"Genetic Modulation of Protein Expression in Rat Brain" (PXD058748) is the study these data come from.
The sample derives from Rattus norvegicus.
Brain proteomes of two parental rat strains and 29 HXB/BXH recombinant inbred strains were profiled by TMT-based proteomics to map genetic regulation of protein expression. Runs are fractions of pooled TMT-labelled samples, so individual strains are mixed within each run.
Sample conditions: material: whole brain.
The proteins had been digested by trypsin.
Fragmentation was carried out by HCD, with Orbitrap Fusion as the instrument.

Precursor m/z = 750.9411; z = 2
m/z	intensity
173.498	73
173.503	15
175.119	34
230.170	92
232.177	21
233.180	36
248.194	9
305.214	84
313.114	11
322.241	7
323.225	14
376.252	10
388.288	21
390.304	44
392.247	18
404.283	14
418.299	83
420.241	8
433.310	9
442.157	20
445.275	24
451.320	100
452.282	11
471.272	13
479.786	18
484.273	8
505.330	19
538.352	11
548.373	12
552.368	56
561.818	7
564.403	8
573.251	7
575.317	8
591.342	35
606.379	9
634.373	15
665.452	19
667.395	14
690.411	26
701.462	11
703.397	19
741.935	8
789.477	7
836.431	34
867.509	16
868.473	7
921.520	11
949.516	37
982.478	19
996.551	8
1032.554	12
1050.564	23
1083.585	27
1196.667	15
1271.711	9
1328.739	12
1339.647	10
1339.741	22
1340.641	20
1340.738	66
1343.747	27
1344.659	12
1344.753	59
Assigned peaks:
m/z 451.320: y1
m/z 552.368: y2
m/z 665.452: y3
m/z 867.509: y5
m/z 996.551: y6
m/z 1083.585: y7
m/z 418.299: b1
m/z 505.330: b2
m/z 634.373: b3
m/z 836.431: b5
m/z 949.516: b6
m/z 1050.564: b7
m/z 433.310: y1-H2O
m/z 1032.554: b7-H2O
m/z 390.304: a1
m/z 606.379: a3
m/z 921.520: a6
m/z 741.935: precursor-H2O²⁺
m/z 305.214: whole tag
Interpretation: [TMTpro]-LSEDSLTK[TMTpro] (confidence 0.98)
Modifications: a TMTpro tag on the N-terminus and a TMTpro tag on K8
Calculated monoisotopic mass: 1499.8692 Da
Matched intensity: 40%
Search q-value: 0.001
Protein match: Serine/threonine-protein kinase 3 (Stk3, O54748)
Residues: 14-21
Observed mass: 1499.868 Da
Order not fixed by the main ion series: D4-S5